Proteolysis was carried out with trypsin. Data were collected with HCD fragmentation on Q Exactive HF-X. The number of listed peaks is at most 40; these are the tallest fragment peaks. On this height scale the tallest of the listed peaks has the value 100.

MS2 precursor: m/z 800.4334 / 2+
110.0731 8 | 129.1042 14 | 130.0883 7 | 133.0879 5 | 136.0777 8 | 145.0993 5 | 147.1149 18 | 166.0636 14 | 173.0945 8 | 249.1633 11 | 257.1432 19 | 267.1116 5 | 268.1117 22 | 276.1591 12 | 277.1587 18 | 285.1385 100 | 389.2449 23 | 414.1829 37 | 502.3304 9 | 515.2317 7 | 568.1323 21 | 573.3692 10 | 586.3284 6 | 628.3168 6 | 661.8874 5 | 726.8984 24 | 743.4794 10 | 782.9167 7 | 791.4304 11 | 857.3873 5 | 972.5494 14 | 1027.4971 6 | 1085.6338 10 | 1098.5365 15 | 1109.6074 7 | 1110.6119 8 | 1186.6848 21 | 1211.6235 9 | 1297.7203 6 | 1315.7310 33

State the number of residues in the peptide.
A total of 14 residues.

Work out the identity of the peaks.
147.1149 y1+ +K
276.1591 y2+ +E
389.2449 y3+ +L
502.3304 y4+ +I
573.3692 y5+ +A
743.4794 y7+ +GL
972.5494 y9+ +ND
1085.6338 y10+ +L
1186.6848 y11+ +T
1315.7310 y12+ +E
726.8984 y13++ +H
285.1385 b2+ +FH
414.1829 b3+ +E
515.2317 b4+ +T
628.3168 b5+ +L
857.3873 b7+ +ND
1027.4971 b9+ +GL
1098.5365 b10+ +A
1211.6235 b11+ +I
129.1042 y1-H2O+
130.0883 y1-NH3+
1297.7203 y12-H2O+
257.1432 a2+
791.4304 prec-H2O++
267.1116 int(HE)
110.0731 imm. H

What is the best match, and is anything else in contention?
FHETLNDGLAILEK
Assignment confidence: 0.99
Also possible: n/a

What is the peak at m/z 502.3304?
m/z 502.3304 represents y4+, namely the last 4 residues (ILEK), charge 1+.

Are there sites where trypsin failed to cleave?
Missed cleavages: none.

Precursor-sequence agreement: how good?
The calculated value is m/z 800.4225, and the resulting error is +13.6 ppm.